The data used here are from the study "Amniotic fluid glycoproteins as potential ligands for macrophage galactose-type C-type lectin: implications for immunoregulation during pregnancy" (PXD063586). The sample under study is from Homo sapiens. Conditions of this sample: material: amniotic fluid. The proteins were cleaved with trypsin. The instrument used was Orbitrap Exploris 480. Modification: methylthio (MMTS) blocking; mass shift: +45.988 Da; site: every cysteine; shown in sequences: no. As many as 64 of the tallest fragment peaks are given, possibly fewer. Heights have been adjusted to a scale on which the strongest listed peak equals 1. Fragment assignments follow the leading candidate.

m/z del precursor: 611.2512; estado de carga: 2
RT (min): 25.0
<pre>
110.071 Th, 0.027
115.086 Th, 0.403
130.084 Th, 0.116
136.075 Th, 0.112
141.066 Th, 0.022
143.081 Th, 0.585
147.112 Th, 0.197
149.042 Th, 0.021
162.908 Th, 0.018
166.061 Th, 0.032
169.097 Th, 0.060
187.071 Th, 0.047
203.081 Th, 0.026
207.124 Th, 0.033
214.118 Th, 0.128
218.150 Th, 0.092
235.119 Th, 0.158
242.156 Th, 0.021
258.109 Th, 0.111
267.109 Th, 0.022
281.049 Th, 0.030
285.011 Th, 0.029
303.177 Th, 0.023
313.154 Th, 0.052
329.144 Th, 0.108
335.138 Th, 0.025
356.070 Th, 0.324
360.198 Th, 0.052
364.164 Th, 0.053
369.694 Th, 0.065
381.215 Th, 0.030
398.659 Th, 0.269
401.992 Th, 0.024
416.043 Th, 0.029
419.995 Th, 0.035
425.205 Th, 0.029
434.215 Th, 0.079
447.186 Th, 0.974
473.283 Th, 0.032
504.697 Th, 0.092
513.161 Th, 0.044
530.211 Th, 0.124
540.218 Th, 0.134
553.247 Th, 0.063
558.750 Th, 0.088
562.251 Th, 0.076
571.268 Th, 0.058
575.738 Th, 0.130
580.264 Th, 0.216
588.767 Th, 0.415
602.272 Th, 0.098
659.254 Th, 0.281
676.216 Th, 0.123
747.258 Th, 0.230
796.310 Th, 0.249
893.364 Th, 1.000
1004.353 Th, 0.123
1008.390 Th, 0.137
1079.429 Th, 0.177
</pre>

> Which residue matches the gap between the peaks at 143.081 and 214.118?
Difference 71.037, in line with alanine (A) (residue mass 71.037).

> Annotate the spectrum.
  893.364 y7
  447.186 y7++
  143.081 b2
  115.086 a2
  659.254 y5
  398.659 y6++
  796.310 y6
  747.258 internal PHECYA
  147.112 y1
  1079.429 y9
  235.119 internal PH
  1008.390 y8
  540.218 y9++
  575.738 y10++
  214.118 b3
  530.211 y4
  1004.353 b9
  136.075 immonium Y
  258.109 internal AAD
  329.144 b4
  218.150 y2
  504.697 y8++
  364.164 internal PHE
  187.071 internal AD
  513.161 internal PHEC
  207.124 internal PH-CO
  381.215 y3
  110.071 immonium H
  267.109 internal HE

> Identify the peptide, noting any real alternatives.
1. AAADPHECYAK	0.90